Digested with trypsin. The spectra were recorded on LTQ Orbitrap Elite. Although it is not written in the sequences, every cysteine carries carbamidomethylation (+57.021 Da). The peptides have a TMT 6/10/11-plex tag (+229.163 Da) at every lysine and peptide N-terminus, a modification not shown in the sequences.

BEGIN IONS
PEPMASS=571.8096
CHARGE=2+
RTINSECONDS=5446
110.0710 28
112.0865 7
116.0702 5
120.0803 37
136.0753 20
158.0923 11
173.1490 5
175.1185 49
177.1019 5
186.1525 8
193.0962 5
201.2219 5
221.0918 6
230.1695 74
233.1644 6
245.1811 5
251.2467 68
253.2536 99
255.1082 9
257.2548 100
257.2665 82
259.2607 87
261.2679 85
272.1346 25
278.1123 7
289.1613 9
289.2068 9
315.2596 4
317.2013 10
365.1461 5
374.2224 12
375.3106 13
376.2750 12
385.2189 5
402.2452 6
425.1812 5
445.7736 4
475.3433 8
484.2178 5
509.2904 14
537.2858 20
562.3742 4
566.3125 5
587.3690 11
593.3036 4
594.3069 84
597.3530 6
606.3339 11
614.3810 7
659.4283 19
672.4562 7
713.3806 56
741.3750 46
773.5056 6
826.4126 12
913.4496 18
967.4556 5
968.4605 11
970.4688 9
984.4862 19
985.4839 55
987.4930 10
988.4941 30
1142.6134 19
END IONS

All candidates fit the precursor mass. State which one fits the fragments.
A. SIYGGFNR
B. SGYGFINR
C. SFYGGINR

Which one? B, SGYGFINR.

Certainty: 99%
Matched peaks:
  175.1185 y1 +R
  289.1613 y2 +N
  402.2452 y3 +I
  606.3339 y5 +GF
  826.4126 y7 +GY
  317.2013 b1 +S
  374.2224 b2 +G
  537.2858 b3 +Y
  594.3069 b4 +G
  741.3750 b5 +F
  158.0923 y1-17
  272.1346 y2-17
  385.2189 y3-17
  289.2068 a1
  509.2904 a3
  566.3125 a4
  713.3806 a5
  1142.6134 parent
  278.1123 internal GYG
  425.1812 internal GYGF
  112.0865 R-17 immonium
  120.0803 F immonium
  136.0753 Y immonium
  230.1695 cleaved tag